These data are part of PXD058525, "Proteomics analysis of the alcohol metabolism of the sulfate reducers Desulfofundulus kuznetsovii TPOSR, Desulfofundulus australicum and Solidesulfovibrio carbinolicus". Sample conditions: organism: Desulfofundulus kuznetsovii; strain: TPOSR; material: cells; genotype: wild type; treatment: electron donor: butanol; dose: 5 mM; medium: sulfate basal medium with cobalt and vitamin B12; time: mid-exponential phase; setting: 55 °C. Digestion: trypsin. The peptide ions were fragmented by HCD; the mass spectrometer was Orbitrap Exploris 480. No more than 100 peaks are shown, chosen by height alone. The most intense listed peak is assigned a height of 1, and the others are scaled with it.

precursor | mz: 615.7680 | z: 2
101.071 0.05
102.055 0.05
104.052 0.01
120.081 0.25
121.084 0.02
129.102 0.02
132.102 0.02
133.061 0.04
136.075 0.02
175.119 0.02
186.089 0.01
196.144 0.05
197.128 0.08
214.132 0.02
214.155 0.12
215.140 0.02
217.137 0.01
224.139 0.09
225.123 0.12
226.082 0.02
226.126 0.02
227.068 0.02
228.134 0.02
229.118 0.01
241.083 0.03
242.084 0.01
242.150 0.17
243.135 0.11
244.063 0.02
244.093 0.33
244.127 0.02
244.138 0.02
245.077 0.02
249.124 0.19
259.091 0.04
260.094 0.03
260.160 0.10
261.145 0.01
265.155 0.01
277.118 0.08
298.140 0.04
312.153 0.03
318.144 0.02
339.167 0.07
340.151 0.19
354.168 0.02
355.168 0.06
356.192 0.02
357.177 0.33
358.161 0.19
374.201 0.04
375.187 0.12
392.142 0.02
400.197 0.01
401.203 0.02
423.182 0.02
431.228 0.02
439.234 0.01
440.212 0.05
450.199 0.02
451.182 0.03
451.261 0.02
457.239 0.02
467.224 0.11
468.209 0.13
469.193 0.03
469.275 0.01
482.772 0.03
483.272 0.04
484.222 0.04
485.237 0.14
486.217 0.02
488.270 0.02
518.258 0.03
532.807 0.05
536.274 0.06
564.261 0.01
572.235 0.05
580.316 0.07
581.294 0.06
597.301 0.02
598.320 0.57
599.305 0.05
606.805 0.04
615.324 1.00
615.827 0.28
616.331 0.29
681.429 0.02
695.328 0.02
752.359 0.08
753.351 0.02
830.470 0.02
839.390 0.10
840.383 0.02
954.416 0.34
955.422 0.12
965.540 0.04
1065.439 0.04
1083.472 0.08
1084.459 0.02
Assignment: FEDSGDEYLR
Confidence: 99%
Next best: none
PTMs: none
Molecular formula: C53H75N13O21
Explained intensity: 21%
Bond coverage: 8 of 9
Stretches of unproven order: Y8-L9
Fragment ions:
y8 954.416
F immonium 120.081
a2 249.124
y8 iso1 955.422
y7 839.390
b2 277.118
y9 1083.472
y6 752.359
y5-H2O++ 339.167
y4 580.316
E immonium 102.055
y9-H2O 1065.439
y8-NH3++ 469.193
b3 392.142
y1 175.119
y5 695.328
y3 451.261
F immonium iso1 121.084
Y immonium 136.075